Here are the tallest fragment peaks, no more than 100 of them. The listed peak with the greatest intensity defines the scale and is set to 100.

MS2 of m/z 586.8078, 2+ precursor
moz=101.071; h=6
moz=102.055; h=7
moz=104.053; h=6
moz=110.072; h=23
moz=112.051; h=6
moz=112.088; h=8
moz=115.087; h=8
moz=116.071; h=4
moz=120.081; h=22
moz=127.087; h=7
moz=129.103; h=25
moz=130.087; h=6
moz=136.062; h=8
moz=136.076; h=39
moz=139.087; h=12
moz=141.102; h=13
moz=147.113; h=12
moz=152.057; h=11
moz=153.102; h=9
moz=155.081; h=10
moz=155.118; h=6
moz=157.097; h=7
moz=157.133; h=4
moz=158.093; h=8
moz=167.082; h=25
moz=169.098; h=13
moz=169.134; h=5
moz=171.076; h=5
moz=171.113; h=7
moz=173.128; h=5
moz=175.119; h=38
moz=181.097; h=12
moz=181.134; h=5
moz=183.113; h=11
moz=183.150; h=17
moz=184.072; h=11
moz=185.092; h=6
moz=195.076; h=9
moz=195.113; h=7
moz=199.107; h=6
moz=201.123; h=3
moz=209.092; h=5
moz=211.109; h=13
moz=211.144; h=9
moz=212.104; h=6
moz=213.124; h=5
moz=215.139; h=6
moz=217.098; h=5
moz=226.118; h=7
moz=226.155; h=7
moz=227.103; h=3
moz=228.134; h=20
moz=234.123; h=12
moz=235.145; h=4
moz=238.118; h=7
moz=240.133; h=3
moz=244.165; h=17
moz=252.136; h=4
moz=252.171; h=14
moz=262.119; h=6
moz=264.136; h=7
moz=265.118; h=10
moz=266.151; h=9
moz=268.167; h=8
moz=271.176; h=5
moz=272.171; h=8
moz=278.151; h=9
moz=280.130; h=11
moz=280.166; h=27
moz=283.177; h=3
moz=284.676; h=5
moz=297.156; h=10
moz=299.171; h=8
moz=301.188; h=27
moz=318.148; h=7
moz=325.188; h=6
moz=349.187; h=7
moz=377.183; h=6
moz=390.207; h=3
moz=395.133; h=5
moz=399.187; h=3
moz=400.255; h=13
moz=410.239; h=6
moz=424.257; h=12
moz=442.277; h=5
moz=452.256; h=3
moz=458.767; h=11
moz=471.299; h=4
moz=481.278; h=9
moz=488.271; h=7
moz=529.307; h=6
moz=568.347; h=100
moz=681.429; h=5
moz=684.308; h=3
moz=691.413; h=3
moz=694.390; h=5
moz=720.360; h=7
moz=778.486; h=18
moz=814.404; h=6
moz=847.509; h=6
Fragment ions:
ion	m/z
y1-H2O	129.103
y1-NH3	130.087
y1	147.113
b2-NH3	211.109
y2-H2O	226.155
b2	228.134
y2	244.165
internal PAV	268.167
y3-H2O	283.177
y6^2	284.676
b3-H3PO4	297.156
y3	301.188
internal PAVG	325.188
b3	395.133
y4	400.255
y9-H3PO4^2	424.257
y5	471.299
y10-H3PO4^2	481.278
y6	568.347
y7	681.429
b6-H2O	684.308
y8	778.486
y9-H3PO4	847.509
Best candidate: LNS(ph)PIPAVGPK
How sure: 0.99
Modifications: phosphorylation on S3
Precursor error: +0.7 ppm
Backbone bonds with an ion: 9 of 10
From protein: non-specific serine/threonine protein kinase (stk-34, Q7S622)
Position in protein: 605-615
Organism: Neurospora crassa
Termini: one end was not made by the enzyme
Order not shown by the fragments: L1-N2

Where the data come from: Organism: Neurospora crassa. The peptides result from digestion with trypsin. MS used: Q Exactive.